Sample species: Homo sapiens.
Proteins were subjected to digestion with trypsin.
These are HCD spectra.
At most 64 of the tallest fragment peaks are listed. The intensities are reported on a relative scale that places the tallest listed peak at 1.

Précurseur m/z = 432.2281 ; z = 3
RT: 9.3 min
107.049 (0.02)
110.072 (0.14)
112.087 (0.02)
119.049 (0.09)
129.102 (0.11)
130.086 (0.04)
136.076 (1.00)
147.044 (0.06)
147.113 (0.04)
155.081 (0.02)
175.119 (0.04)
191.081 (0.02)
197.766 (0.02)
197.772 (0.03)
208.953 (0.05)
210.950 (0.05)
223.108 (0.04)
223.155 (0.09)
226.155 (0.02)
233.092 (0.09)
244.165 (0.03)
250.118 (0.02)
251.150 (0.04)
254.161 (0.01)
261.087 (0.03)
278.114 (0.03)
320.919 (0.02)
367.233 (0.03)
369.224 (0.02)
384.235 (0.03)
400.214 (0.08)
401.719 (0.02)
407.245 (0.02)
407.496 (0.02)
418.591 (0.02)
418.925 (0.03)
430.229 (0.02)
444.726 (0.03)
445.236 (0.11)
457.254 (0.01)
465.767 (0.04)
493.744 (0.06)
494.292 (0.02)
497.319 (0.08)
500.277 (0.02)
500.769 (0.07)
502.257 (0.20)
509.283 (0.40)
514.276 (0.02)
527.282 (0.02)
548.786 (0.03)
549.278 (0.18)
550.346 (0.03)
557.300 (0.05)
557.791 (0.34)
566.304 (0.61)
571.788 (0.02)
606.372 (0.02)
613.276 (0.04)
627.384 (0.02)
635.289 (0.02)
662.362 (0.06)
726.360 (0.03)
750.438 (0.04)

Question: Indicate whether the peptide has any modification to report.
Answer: None to report.

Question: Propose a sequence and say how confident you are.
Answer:
1. YNSYNRPRPK (0.99)

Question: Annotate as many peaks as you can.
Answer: Imm-R-NH3 at 112.087, y(1)-H2O at 129.102, y(1)-NH3 at 130.086, Imm-Y at 136.076, y(1) at 147.113, y(2)-H2O at 226.155, y(2) at 244.165, a(2) at 250.118, internal-RP at 254.161, b(2)-NH3 at 261.087, b(2) at 278.114, y(6)^2+ at 384.235, y(7)-NH3^2+ at 457.254, y(7)^2+ at 465.767, y(4) at 497.319, y(8)-H2O^2+ at 500.277, y(8)-NH3^2+ at 500.769, y(8)^2+ at 509.283, y(9)-H2O^2+ at 557.300, y(9)-NH3^2+ at 557.791, y(9)^2+ at 566.304, y(6)-NH3 at 750.438